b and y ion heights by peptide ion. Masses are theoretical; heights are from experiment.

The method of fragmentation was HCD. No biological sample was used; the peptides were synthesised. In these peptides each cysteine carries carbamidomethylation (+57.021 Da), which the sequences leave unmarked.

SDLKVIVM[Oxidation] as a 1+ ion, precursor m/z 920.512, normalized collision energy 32
m=166.053 h=100 [y(1)]
m=265.122 h=100 [y(2)]
m=316.150 h=140 [b(3)]
m=444.245 h=270 [b(4)]
m=477.274 h=60 [y(4)]
m=543.314 h=999 [b(5)]
m=605.369 h=60 [y(5)]
m=656.398 h=480 [b(6)]
m=718.453 h=70 [y(6)]
m=755.466 h=180 [b(7)]

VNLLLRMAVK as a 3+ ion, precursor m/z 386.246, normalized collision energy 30
m=147.113 h=999 [y(1)]
m=214.119 h=360 [b(2)]
m=246.181 h=230 [y(2)]
m=359.226 h=260 [y(6)(2+)]
m=415.768 h=450 [y(7)(2+)]
m=448.259 h=40 [y(4)]
m=472.310 h=579 [y(8)(2+)]
m=529.331 h=629 [y(9)(2+)]
m=553.371 h=120 [b(5)]
m=604.360 h=190 [y(5)]
m=717.444 h=669 [y(6)]
m=830.528 h=889 [y(7)]
m=911.549 h=250 [b(8)]

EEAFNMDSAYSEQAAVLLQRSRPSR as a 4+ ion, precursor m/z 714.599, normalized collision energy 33
m=175.119 h=190 [y(1)]
m=259.092 h=480 [b(2)]
m=330.130 h=230 [b(3)]
m=359.204 h=90 [y(3)]
m=494.627 h=50 [y(13)(3+)]
m=537.641 h=50 [y(14)(3+)]
m=566.652 h=170 [y(15)(3+)]
m=591.241 h=30 [b(5)]
m=606.370 h=80 [y(10)(2+)]
m=621.006 h=420 [y(16)(3+)]
m=641.889 h=100 [y(11)(2+)]
m=644.685 h=190 [y(17)(3+)]
m=673.696 h=400 [y(18)(3+)]
m=677.407 h=230 [y(12)(2+)]
m=712.038 h=470 [y(19)(3+)]
m=741.437 h=370 [y(13)(2+)]
m=755.718 h=330 [y(20)(3+)]
m=793.733 h=310 [y(21)(3+)]
m=805.958 h=310 [y(14)(2+)]
m=842.755 h=100 [y(22)(3+)]
m=849.474 h=999 [y(15)(2+)]
m=866.435 h=160 [y(23)(3+)]
m=909.449 h=40 [y(24)(3+)]
m=931.006 h=839 [y(16)(2+)]
m=966.524 h=310 [y(17)(2+)]
m=1010.040 h=400 [y(18)(2+)]
m=1067.554 h=410 [y(19)(2+)]
m=1133.074 h=100 [y(20)(2+)]